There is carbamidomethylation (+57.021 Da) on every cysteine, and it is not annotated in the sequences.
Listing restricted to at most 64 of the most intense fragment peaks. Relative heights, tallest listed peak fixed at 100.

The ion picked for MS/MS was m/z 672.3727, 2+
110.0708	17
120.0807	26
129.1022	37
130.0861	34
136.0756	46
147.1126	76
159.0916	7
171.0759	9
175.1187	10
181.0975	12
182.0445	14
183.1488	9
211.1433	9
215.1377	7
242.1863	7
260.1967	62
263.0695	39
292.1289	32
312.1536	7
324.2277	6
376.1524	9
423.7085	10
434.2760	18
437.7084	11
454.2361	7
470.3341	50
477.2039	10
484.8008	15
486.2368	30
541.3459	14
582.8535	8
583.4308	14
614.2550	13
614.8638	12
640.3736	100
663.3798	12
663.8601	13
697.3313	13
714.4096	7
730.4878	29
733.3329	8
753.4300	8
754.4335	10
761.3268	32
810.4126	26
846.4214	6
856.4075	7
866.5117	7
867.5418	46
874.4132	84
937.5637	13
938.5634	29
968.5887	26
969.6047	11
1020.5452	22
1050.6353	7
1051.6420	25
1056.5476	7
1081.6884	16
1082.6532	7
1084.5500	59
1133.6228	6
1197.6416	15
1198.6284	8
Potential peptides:
1. DM(+15.99)LTHFLPIIK: 99%
Modified residues: oxidation on M2 | Formula: C63H102N14O16S | Error: -0.8 ppm | Bonds covered: 10 of 10 | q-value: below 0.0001
Annotated peaks: imm. H = 110.0708; imm. F = 120.0807; y1-H2O = 129.1022; y1-NH3 = 130.0861; y1 = 147.1126; internal-LP-CO = 183.1488; internal-LP = 211.1433; internal-LT = 215.1377; y2-H2O = 242.1863; y2 = 260.1967; b2 = 263.0695; b3-CH4SO = 312.1536; internal-LPI = 324.2277; b3 = 376.1524; y7(2+) = 434.2760; b7(2+) = 437.7084; y4 = 470.3341; b4 = 477.2039; y8(2+) = 484.8008; b8(2+) = 486.2368; y9(2+) = 541.3459; b5 = 614.2550; y10(2+) = 614.8638; precursor-CH4SO(2+) = 640.3736; precursor-H2O(2+) = 663.3798; precursor-NH3(2+) = 663.8601; b6-CH4SO = 697.3313; y6 = 730.4878; a6 = 733.3329; b6 = 761.3268; b7-CH4SO = 810.4126; a7 = 846.4214; b7-H2O = 856.4075; y7 = 867.5418; b7 = 874.4132; y8 = 968.5887; b9-CH4SO = 1020.5452; y9 = 1081.6884; b9 = 1084.5500; b10 = 1197.6416

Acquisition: Sample from Scophthalmus maximus. Sample conditions: material: liver lipid droplets; time: 48 hours post-injection; treatment: PBS injection (control). The protein sample was treated with trypsin for digestion. Data were collected with HCD fragmentation on Q Exactive HF.